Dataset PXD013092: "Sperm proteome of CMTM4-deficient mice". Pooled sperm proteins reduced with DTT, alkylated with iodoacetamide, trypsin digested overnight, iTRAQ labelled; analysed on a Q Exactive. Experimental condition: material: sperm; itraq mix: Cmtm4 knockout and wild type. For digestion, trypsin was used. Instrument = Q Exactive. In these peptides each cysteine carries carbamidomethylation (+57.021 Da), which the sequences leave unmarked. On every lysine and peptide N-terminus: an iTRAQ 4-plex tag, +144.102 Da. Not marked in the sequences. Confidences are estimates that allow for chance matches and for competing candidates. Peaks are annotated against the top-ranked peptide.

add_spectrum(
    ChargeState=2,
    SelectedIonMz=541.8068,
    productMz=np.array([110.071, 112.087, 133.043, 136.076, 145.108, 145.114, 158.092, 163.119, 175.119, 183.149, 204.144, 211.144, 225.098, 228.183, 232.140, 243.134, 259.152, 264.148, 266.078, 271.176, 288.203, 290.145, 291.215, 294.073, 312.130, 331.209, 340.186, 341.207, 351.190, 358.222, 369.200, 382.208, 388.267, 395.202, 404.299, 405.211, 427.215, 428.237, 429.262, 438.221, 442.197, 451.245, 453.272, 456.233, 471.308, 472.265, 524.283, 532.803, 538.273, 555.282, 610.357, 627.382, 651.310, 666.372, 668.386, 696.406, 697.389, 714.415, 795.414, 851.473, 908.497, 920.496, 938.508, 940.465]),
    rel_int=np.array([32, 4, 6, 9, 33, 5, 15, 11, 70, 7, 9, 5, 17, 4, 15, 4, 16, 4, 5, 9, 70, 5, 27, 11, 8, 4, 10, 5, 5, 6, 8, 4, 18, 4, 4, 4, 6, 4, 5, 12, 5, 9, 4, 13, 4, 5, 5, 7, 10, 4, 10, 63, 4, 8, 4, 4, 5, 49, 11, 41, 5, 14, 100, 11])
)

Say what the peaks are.
y1 +R at 175.119, y2 +L at 288.203, y5 +PIE at 627.382, y6 +S at 714.415, y7 +H at 851.473, b1 +S at 232.140, b2 +H at 369.200, b3 +S at 456.233, b5 +PI at 666.372, b6 +E at 795.414, b7 +L at 908.497, y1-NH3 at 158.092, y2-NH3 at 271.176, y5-NH3 at 610.357, y6-H2O at 696.406, y6-NH3 at 697.389, b2-H2O at 351.190, b3-H2O at 438.221, a1 at 204.144, a2 at 341.207, a3 at 428.237, precursor-H2O²⁺ at 532.803, int. PI-CO at 183.149, int. PI at 211.144, int. HS at 225.098, int. IE at 243.134, int. PIE at 340.186, int. PIEL at 453.272, H immonium at 110.071, R-NH3 immonium at 112.087, whole tag at 145.108

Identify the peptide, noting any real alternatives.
{"SHSPIELR": "99%"}

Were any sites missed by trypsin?
Count: 0.